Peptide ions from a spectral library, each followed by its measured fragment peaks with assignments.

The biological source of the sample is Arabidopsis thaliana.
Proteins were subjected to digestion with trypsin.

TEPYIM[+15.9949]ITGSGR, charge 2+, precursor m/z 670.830
140.07|9%
143.12|4%
147.11|11%
168.06|6%
175.12|6% "y1"
199.11|4% "int(EP-CO)"
203.10|28% "a2"
227.10|5% "int(EP)"
231.10|19% "b2"
233.13|21% "int(PY-CO)"
249.16|6%
254.15|5%
258.14|7%
261.12|30% "int(PY)"
288.12|12%
309.18|15%
357.53|6%
369.15|9%
374.21|10% "int(PYI)"
391.72|6%
425.72|7% "y8++"
433.20|7%
477.24|23% "y5"
480.71|9%
481.92|7%
504.29|8%
521.24|11% "int(PYIM[+15.9949])"
523.78|8% "y10-CH4SO++"
548.51|8%
549.25|12%
553.22|6%
555.79|100% "y10++"
590.33|18% "y6"
673.37|17% "y7-CH4SO"
737.37|20% "y7"
747.08|9%
786.45|18% "y8-CH4SO"
850.44|25% "y8"
854.46|9%
874.46|10%
917.02|7%
938.46|25%
974.49|9%
983.73|8%
1013.49|21% "y9"
1046.55|25%
1110.56|24% "y10"
1202.15|9%
Confidence: confident

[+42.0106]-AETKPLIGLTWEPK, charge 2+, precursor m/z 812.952
147.11|3% "y1"
159.09|4% "imm. W"
183.15|2% "int(PL-CO)"
185.09|3%
201.12|2%
203.10|2%
211.14|4% "int(PL)"
212.14|3% "int(TK-H2O)"
226.15|5% "y2-H2O"
230.15|16% "int(TK)"
243.10|16% "b2"
244.16|24% "y2"
288.13|1% "int(TW)"
298.14|2%
300.14|3%
312.23|2%
316.15|4% "a3"
323.17|3%
324.23|3% "int(PLI)"
326.13|2% "b3-H2O"
341.20|4%
344.14|10% "b3"
355.20|5% "y3-H2O"
373.21|1% "y3"
381.25|2% "int(PLIG)"
440.23|1%
452.32|2% "int(KPLI)"
454.23|6% "b4-H2O"
466.34|1%
494.33|3% "int(PLIGL)"
553.37|2%
559.29|5% "y4"
569.28|2%
577.35|3%
587.28|2%
595.38|4% "int(PLIGLT)"
641.38|5% "y11++"
652.44|2%
660.33|5% "y5"
682.37|2% "b6"
691.90|2% "y12++"
763.45|2%
773.42|2% "y6"
781.45|3%
795.46|2% "b7"
797.42|2%
803.95|3% "precursor-H2O++"
830.44|15% "y7"
884.59|28%
892.49|4%
910.50|15%
943.52|8% "y8"
965.56|2% "b9"
1038.60|3% "y9-H2O"
1048.60|3% "b10-H2O"
1056.61|4% "y9"
1066.61|2% "b10"
1096.63|5%
1135.65|4% "y10-H2O"
1153.66|100% "y10"
1252.68|2% "b11"
1281.76|6% "y11"
1363.72|2% "b12-H2O"
1381.74|7% "b12"
Confidence: confident

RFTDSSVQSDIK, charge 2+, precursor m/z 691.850
147.11|19% "y1"
157.11|2%
159.99|2%
192.08|2%
197.13|4%
209.10|4%
221.38|2%
234.15|2%
242.19|3% "y2-H2O"
260.20|25% "y2"
291.80|2%
313.12|3% "int(QSD-H2O)"
331.12|4% "int(QSD)"
386.00|3%
431.13|3%
462.26|7% "y4"
464.88|3%
473.27|5%
482.91|4%
520.25|15% "b4"
530.33|4%
531.25|3%
590.31|4% "y5"
629.28|4%
683.34|25% "precursor-NH3++"
765.39|4% "a7"
793.39|23% "b7"
824.40|4%
863.44|7% "y8"
911.43|4%
921.45|15% "b8"
948.69|4%
1106.48|5% "b10-NH3"
1123.50|100% "b10"
1147.17|4%
1226.59|6% "y11"
1236.58|18% "b11"
1348.19|4%
Confidence: confident

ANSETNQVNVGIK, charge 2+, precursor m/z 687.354
147.11|42% "y1"
158.09|27% "a2"
169.06|28% "b2-NH3"
181.10|17%
186.09|55% "b2"
213.16|37%
217.08|23% "int(SE)"
218.15|19%
259.58|20%
262.14|22%
273.12|28% "b3"
291.66|21%
312.23|34%
317.22|62% "y3"
330.16|26%
359.19|25%
375.22|25%
416.29|30% "y4"
474.29|44%
474.72|28%
482.72|26%
522.25|35%
530.33|40% "y5"
629.40|45% "y6"
757.45|33% "y7"
813.38|39%
828.40|72%
866.40|43%
871.50|34% "y8"
965.69|31%
972.55|100% "y9"
997.55|30%
1080.50|67%
1188.62|40% "y11"
Confidence: confident

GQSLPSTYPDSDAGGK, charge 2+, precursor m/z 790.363
147.11|1% "y1"
152.03|1%
169.06|6% "b2-NH3"
173.13|2% "int(SL-CO)"
175.12|3%
185.09|2%
186.09|14% "b2"
201.12|2% "int(SL)"
213.16|2%
238.08|6%
240.11|2%
248.16|2%
255.11|32% "b3-H2O"
261.15|3% "y3"
268.13|3% "int(PST-H2O)"
273.12|20% "b3"
286.14|3% "int(PST)"
323.17|4%
332.19|4% "y4"
340.20|5%
350.18|2%
351.16|3%
358.21|3% "a4"
361.24|1%
368.19|7% "b4-H2O"
386.20|2% "b4"
415.15|3% "int(PDSD)"
421.21|2%
429.24|3%
431.19|2%
447.22|2% "y5"
449.20|2% "int(PSTY)"
534.25|7% "y6"
577.32|2%
597.76|11% "y12++"
649.28|2% "y7"
706.39|16%
728.32|3% "y8-H2O"
746.33|41% "y8"
863.34|3%
893.44|3%
909.39|13% "y9"
976.45|3%
1010.43|10% "y10"
1097.47|10% "y11"
1176.52|9%
1194.52|100% "y12"
1394.63|6% "y14"
Confidence: confident